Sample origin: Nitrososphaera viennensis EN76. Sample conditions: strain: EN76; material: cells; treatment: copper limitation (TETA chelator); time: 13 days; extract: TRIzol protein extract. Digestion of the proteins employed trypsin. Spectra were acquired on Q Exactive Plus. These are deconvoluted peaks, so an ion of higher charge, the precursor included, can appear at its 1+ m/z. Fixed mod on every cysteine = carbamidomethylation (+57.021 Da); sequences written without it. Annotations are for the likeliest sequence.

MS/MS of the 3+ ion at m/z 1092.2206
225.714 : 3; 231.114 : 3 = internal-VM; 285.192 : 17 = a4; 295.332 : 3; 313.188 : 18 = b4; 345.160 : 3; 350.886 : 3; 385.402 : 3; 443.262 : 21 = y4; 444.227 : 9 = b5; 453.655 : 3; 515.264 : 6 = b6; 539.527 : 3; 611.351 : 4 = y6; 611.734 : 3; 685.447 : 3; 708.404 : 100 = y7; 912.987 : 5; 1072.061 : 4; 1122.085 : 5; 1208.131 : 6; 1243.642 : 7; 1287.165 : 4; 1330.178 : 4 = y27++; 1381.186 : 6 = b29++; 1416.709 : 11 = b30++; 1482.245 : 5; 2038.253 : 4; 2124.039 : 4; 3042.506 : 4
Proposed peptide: AAAVMATSSAATTTSEPARPPQQQAAAPPAPQAK
Estimated probability: 60%
Observed mass: 3273.640 Da